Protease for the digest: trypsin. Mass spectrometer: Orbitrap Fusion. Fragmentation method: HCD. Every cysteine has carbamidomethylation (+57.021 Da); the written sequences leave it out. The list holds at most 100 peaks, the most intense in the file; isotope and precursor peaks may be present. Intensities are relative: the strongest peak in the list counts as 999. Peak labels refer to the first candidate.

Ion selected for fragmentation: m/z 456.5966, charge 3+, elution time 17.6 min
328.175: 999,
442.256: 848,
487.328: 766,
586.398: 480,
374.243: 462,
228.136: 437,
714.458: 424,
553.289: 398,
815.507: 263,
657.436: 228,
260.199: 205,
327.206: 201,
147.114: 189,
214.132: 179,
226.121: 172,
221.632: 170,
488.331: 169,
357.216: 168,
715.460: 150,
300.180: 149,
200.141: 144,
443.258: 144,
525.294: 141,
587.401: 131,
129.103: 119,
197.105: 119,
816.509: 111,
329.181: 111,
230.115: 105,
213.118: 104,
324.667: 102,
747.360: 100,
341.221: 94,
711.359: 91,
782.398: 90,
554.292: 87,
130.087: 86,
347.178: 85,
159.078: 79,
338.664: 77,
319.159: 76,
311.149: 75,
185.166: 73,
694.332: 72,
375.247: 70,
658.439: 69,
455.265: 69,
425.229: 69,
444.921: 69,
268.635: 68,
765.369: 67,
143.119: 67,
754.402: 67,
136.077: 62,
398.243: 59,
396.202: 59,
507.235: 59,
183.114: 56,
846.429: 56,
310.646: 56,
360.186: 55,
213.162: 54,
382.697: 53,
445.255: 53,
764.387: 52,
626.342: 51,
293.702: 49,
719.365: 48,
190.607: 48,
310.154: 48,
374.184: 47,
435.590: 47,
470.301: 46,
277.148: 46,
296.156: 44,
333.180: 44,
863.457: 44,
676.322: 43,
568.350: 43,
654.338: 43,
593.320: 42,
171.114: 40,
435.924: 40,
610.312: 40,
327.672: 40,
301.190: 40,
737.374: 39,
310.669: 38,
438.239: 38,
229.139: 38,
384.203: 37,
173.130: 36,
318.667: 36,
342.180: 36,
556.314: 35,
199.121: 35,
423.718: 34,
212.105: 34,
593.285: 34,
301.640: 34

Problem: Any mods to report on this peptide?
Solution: No modifications to list.

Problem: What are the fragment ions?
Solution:
  147.11 y1 +K
  260.20 y2 +I
  374.24 y3 +N
  487.33 y4 +I
  586.40 y5 +V
  293.70 y5^2+
  657.44 y6 +A
  714.46 y7 +G
  815.51 y8 +T
  214.13 b2 +GR
  328.18 b3 +N
  425.23 b4 +P
  213.12 b4^2+
  553.29 b5 +Q
  277.15 b5^2+
  654.34 b6 +T
  327.67 b6^2+
  711.36 b7 +G
  782.40 b8 +A
  129.10 y1-18
  130.09 y1-17
  357.22 y3-17
  470.30 y4-17
  197.11 b2-17
  311.15 b3-17
  268.64 b5-17^2+
  318.67 b6-18^2+
  319.16 b6-17^2+
  694.33 b7-17
  347.18 b7-18^2+
  764.39 b8-18
  765.37 b8-17
  382.70 b8-18^2+
  863.46 b9-18
  300.18 a3
  525.29 a5
  626.34 a6
  754.40 a8
  143.12 AV-28 internal
  159.08 TG internal
  171.11 AV internal
  185.17 VI-28 internal
  200.14 IN-28 internal
  212.11 NP internal
  213.16 VI internal
  226.12 PQ internal
  228.14 IN internal
  230.12 QT internal
  327.21 VIN internal
  341.22 INI internal
  398.24 AVIN internal
  229.14 IN internal M+1
  329.18 b3 M+1
  375.25 y3 M+1
  488.33 y4 M+1
  554.29 b5 M+1
  587.40 y5 M+1
  658.44 y6 M+1
  715.46 y7 M+1
  816.51 y8 M+1

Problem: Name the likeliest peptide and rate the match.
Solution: GRNPQTGAVINIK
Conf.: 99%

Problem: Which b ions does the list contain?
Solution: b2, b3, b4, b5, b6, b7 and b8.